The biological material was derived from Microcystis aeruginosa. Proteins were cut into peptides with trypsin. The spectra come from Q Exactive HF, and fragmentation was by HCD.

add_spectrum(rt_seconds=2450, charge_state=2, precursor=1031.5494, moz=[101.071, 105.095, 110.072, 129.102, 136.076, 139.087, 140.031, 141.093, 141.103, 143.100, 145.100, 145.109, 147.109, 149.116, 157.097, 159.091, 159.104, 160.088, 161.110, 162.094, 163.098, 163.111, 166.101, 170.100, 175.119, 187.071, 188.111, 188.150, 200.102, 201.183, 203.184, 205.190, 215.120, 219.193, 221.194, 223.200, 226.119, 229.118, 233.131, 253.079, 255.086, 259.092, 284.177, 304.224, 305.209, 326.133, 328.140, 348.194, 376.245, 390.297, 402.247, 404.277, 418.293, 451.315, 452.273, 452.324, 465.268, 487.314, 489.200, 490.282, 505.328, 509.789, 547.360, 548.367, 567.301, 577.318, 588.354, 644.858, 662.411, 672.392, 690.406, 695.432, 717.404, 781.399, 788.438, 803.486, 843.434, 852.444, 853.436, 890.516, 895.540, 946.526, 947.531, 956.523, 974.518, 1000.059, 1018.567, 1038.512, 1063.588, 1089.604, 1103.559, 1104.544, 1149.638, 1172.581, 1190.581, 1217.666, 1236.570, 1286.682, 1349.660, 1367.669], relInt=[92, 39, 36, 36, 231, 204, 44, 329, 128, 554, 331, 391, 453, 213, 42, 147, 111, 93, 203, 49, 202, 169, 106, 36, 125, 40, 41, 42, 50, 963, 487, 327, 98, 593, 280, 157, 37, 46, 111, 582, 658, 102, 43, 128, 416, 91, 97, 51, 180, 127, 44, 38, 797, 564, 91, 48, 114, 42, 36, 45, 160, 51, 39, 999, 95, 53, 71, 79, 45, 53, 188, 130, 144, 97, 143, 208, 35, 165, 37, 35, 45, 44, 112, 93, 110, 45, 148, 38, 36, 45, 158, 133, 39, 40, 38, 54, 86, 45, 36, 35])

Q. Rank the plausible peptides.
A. [iTRAQ8plex]-LSM[Oxidation]EAWESIFPK[iTRAQ8plex]
Match confidence: probable

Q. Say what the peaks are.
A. 159.091 = immonium W, 305.209 = intact tag, 390.297 = a1, 418.293 = b1, 451.315 = y1, 487.314 = b2-H2O, 505.328 = b2, 548.367 = y2, 695.432 = y3, 717.404 = b4-CH4SO, 781.399 = b4, 788.438 = b5-CH4SO, 852.444 = b5, 895.540 = y5, 974.518 = b6-CH4SO, 1038.512 = b6, 1103.559 = b7-CH4SO, 1190.581 = b8-CH4SO, 1236.570 = b8-H2O, 1349.660 = b9-H2O, 1367.669 = b9